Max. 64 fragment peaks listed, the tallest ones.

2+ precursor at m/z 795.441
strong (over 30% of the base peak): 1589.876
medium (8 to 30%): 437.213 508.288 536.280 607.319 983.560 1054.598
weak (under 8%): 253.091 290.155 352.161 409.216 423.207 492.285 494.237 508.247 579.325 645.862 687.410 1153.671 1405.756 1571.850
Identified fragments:
y6: 687.410
y9 +PQA: 983.560
y9²⁺: 492.285
y10 +A: 1054.598
y11 +V: 1153.671
y12²⁺ +H: 645.862
y13 +D: 1405.756
b4: 437.213
b5 +V: 536.280
b6 +A: 607.319
a4: 409.216
a5: 508.288
a6: 579.325
precursor: 1589.876
internal DH: 253.091
internal DHV: 352.161
Top candidate: AIDHVAPQAQTVALR
Confidence: high, 90%
Molecular formula: C69H116N22O21
Matched intensity: 96%
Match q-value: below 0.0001
Source protein: Uncharacterized protein (CCNA_02091, A0A0H3C8X9)
Position in protein: 110-124
Measured neutral mass: 1588.867 Da

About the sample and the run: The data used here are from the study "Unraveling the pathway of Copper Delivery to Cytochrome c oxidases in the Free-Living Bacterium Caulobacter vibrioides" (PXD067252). The biological source of the sample is Caulobacter vibrioides NA1000. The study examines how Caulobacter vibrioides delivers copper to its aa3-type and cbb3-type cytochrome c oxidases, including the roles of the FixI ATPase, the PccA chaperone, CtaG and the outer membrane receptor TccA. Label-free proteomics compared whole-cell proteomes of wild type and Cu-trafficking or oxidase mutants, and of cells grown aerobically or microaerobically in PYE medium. Sample conditions: strain: NA1000; material: whole cells. Protease: trypsin. Acquisition instrument: timsTOF Pro.